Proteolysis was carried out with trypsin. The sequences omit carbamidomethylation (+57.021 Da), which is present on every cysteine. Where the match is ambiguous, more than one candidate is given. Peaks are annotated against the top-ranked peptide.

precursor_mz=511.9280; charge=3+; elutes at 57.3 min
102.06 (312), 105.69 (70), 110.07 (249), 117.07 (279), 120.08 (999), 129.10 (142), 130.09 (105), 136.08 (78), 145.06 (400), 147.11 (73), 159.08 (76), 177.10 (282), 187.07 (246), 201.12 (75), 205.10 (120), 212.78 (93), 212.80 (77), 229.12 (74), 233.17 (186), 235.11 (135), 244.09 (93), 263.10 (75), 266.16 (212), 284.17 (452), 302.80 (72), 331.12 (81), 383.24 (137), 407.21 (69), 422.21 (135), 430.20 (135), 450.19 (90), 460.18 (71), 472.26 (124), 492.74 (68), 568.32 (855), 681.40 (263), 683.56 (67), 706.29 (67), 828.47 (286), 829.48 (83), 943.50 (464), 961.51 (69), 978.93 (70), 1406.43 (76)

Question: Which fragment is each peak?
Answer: 102.06 = immonium E | 110.07 = immonium H | 117.07 = a2 | 120.08 = immonium F | 129.10 = y1-H2O | 130.09 = y1-NH3 | 145.06 = b2 | 147.11 = y1 | 159.08 = int GE-CO | 177.10 = int GF-CO | 187.07 = int GE | 201.12 = int ID-CO | 205.10 = int GF | 229.12 = int ID | 235.11 = int DF-CO | 244.09 = int GEG | 263.10 = int DF | 266.16 = y2-H2O | 284.17 = y2 | 331.12 = b4 | 383.24 = y3 | 422.21 = int GQVH | 460.18 = b5-H2O | 472.26 = y8²⁺ | 568.32 = y5 | 681.40 = y6 | 706.29 = b7 | 828.47 = y7 | 943.50 = y8

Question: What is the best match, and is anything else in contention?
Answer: SGEGFIDFIGQVHK (confidence 0.99)

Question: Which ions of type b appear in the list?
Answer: b2, b4 and b7.

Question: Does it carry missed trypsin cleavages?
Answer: None.

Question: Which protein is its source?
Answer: Receptor-type tyrosine-protein phosphatase S (Ptprs, B0V2N1, Mus musculus), residues 1811 to 1824; the same sequence is also encoded elsewhere (other genes: 7).